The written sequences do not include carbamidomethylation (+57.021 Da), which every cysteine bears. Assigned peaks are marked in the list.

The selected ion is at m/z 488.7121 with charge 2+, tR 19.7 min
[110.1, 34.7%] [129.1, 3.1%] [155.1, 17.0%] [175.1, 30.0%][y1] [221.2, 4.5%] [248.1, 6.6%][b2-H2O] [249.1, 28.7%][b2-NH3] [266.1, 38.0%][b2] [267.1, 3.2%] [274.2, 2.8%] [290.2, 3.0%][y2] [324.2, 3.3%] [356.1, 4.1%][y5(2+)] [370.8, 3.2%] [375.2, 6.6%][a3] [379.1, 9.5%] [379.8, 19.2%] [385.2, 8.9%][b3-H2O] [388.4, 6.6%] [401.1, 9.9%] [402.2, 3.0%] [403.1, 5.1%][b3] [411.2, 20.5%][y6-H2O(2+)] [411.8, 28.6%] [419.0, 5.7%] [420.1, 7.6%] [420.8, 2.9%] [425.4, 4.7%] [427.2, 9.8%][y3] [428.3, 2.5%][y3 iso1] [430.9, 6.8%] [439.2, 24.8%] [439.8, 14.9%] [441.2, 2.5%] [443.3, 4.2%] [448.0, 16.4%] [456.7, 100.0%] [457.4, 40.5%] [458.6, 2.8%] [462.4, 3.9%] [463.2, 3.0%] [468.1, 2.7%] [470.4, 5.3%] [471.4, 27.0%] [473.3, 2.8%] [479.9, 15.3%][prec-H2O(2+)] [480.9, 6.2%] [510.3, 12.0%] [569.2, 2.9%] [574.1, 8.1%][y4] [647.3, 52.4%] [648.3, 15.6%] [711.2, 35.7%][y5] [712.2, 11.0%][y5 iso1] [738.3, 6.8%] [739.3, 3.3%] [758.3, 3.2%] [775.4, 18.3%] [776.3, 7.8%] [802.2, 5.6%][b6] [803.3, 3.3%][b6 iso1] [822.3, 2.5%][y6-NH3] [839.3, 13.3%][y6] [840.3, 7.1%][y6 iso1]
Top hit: HQHM(ox)HDR
Match probability: 99%
Calculated mass: 975.4093 Da
Error: +0.3 ppm
Bonds covered: 6 of 6
Precursor neutral mass: 975.410 Da
Order not fixed by the main ion series: none

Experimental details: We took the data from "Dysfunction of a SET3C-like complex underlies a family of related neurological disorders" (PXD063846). The sample originates from Mus musculus. Peptides were produced with trypsin as the protease. Fragmented by HCD. MS2 resolution: low (0.5 m/z tolerance).